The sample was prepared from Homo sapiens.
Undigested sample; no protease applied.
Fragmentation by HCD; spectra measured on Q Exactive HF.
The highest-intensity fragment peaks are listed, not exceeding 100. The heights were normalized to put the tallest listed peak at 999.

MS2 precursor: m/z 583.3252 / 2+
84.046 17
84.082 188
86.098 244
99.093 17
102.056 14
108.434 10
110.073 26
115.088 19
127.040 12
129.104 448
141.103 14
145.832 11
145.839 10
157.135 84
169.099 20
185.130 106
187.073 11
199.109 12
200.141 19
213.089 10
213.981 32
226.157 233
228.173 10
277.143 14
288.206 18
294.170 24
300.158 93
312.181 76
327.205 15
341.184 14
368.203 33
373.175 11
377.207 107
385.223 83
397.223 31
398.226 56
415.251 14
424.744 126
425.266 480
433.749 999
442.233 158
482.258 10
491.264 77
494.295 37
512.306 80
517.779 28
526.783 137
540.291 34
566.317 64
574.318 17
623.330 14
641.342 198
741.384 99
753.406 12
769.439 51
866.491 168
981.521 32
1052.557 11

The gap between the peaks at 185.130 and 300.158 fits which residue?
The observed gap, 115.028, agrees with the residue mass of aspartate (D), 115.027.

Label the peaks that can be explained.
{"288.206": "y2", "425.266": "y3", "540.291": "y4", "641.342": "y5", "769.439": "y6", "385.223": "y6^2", "866.491": "y7", "433.749": "y7^2", "981.521": "y8", "491.264": "y8^2", "1052.557": "y9", "526.783": "y9^2", "185.130": "b2", "300.158": "b3", "741.384": "b7", "517.779": "b9^2", "623.330": "y5-H2O", "424.744": "y7-H2O^2", "482.258": "y8-H2O^2", "157.135": "a2", "574.318": "parent-H2O^2", "187.073": "int AD", "213.089": "int DP", "226.157": "int PK", "294.170": "int HR", "327.205": "int PKT", "341.184": "int DPK", "442.233": "int DPKT", "84.082": "immonium K-NH3", "86.098": "immonium L/I", "110.073": "immonium H"}

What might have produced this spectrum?
IADPKTDHRL, 0.99

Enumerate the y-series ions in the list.
y2, y3, y4, y5, y6, y7, y8 and y9.

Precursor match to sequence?
By calculation the m/z is 583.3198, which means an error of +9.2 ppm.